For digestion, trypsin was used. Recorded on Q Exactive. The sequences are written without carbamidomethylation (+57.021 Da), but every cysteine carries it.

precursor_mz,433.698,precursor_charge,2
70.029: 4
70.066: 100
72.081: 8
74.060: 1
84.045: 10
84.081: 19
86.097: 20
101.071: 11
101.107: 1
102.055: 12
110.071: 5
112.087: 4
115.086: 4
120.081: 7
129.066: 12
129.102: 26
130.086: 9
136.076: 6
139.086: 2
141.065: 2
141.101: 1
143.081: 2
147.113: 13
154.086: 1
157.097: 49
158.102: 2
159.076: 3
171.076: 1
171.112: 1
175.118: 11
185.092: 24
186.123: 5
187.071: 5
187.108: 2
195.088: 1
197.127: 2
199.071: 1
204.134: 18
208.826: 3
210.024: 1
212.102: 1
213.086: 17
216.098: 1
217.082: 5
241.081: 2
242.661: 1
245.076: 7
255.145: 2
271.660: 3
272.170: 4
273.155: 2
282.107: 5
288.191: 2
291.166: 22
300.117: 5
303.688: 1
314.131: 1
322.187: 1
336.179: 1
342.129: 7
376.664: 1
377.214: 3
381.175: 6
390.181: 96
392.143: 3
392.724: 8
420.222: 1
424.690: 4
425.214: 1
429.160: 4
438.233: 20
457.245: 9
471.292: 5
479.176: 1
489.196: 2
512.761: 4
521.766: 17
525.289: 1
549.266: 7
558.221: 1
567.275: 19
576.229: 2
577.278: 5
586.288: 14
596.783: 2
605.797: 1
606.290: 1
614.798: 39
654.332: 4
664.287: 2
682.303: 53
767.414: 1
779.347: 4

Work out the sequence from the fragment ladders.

Given a precursor m/z of 433.698 and a charge of 2+, the neutral mass equals 865.381 Da.

The y ions, taken from the C-terminus, build up from water plus a proton (19.018):
y1 147.113: +128.095 = K
y2 204.134: +57.021 = G
y3 291.166: +87.032 = S
y4 438.233: +147.067 = F
y5 567.275: +129.042 = E
y6 682.303: +115.028 = D
y7 779.347: +97.044 = P
The last y ion falls 87.04 short of MH+, which corresponds to S

b series read N-terminus first; origin at a proton (1.007):
b2 185.092: +184.085 = a gap that fits P + S (order open)
b3 300.117: +115.025 = D
b4 429.160: +129.043 = E
b5 576.229: +147.069 = F
What is left from the last b ion to MH+ less water: 272.15 = a gap of unknown composition

The matched sequence, SPDEFSGK, has a theoretical mass of 865.382 Da.

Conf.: 0.99
Ions assigned: 70.066 -> P immonium | 390.181 -> y7^2+ | 682.303 -> y6 | 157.097 -> a2 | 129.102 -> y1-H2O | 185.092 -> b2 | 291.166 -> y3 | 438.233 -> y4 | 567.275 -> y5 | 84.081 -> K-NH3 immonium | 204.134 -> y2 | 213.086 -> internal PD | 147.113 -> y1 | 102.055 -> E immonium | 84.045 -> E-H2O immonium | 130.086 -> y1-NH3 | 549.266 -> y5-H2O | 245.076 -> internal DE | 342.129 -> internal PDE | 120.081 -> F immonium | 381.175 -> y7-H2O^2+ | 300.117 -> b3 | 217.082 -> internal DE-CO | 282.107 -> b3-H2O | 186.123 -> y2-H2O | 424.690 -> precursor-H2O^2+ | 429.160 -> b4 | 779.347 -> y7 | 392.143 -> internal DEF | 158.102 -> a2 iso1 | 489.196 -> internal PDEF | 273.155 -> y3-H2O | 576.229 -> b5 | 664.287 -> y6-H2O | 187.108 -> y2-NH3 | 101.107 -> K immonium | 479.176 -> internal DEFS | 558.221 -> b5-H2O | 420.222 -> y4-H2O